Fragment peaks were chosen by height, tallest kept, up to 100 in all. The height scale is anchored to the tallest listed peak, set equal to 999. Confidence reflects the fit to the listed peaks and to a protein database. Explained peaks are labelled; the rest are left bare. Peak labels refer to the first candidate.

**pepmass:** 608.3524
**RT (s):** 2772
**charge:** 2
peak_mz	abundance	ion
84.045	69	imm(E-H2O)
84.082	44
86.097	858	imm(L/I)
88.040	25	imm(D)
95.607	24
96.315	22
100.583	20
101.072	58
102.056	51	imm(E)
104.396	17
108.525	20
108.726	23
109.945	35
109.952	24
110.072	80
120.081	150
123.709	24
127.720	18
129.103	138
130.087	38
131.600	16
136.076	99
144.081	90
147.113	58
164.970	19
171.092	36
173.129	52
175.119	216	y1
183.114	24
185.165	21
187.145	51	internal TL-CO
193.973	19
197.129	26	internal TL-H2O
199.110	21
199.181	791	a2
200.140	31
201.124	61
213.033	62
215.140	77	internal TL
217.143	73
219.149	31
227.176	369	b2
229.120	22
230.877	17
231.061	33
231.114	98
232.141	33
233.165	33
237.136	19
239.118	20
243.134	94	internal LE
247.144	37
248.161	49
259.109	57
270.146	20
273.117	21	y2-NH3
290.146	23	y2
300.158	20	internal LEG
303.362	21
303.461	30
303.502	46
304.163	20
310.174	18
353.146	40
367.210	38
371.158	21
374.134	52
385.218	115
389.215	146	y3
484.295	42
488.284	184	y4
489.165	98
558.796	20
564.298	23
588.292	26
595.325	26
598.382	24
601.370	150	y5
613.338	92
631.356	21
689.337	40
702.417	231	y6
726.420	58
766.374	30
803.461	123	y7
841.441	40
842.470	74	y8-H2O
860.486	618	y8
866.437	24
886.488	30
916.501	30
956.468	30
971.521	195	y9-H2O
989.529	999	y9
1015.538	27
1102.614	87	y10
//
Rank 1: LLEGTTLVVDR 0.99
Modifications: none | Formula: C53H94N14O18 | Mass error: +2.6 ppm | Explained intensity: 65% | Bonds covered: 10 of 10 | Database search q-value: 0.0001 | Precursor neutral mass: 1214.690 Da | Stretches of unproven order: none

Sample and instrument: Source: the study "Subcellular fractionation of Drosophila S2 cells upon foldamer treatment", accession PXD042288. Origin (species): Drosophila melanogaster. The study examines how synthetic foldamers that mimic double-stranded DNA affect the chromatin-bound proteome, with a focus on interference with the origin recognition complex. Drosophila cells were grown with 10 µM foldamer or without foldamer for 48 h, then separated into subcellular fractions for proteomic comparison. Cells were separated with a subcellular protein fractionation kit with an adapted MNase step, then digested by iST with SP3. Peptides were run on nanoLC C18 with a 50-min gradient and DDA on a Q Exactive HF or Orbitrap Exploris 480. Conditions of this sample: material: cultured cells; medium: Schneider's Drosophila medium; time: 48 h. Enzyme: trypsin. Acquisition: HCD on Q Exactive HF.